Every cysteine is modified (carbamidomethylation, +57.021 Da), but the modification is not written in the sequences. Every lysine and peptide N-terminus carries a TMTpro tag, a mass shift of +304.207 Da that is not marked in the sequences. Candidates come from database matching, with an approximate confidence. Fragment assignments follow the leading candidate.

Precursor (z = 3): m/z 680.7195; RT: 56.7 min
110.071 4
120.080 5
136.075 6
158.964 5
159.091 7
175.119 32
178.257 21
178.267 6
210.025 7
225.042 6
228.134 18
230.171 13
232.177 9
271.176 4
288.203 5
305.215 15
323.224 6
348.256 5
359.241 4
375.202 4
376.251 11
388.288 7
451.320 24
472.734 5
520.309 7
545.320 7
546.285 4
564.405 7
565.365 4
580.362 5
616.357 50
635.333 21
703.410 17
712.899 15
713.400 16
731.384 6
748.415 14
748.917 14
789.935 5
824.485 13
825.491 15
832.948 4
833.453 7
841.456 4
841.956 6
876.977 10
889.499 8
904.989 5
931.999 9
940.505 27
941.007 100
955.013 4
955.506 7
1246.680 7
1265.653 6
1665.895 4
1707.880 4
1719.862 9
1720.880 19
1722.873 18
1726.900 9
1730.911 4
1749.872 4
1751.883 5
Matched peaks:
175.119 y1 +R
288.203 y2 +I
359.241 y3 +A
545.320 y4 +W
616.357 y5 +A
731.384 y6 +D
703.410 y9 2+ +LEK
832.948 y12 2+ +SGD
376.251 b1 +A
520.309 b3 +SG
635.333 b4 +D
748.415 b5 +L
712.899 b8 2+ +EKD
841.456 b10 2+ +AW
876.977 b11 2+ +A
271.176 y2-NH3
348.256 a1
159.091 imm W
305.215 cleaved tag
713.400 b8 2+ isotope
833.453 y12 2+ isotope
841.956 b10 2+ isotope
Putative peptide: ASGDLEKDAWAIR
Reliability: 99%
Elemental formula: C78[13C]14H148N20[15N]4O27
Matched intensity: 36%
Bonds covered: 10 of 12

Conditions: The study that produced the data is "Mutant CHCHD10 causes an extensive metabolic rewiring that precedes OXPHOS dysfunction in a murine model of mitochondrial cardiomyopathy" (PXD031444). organism=Mus musculus. Sample conditions: material: heart. Digestion protease: trypsin. The fragmentation method was HCD, and the measurements were made on Orbitrap Fusion Lumos.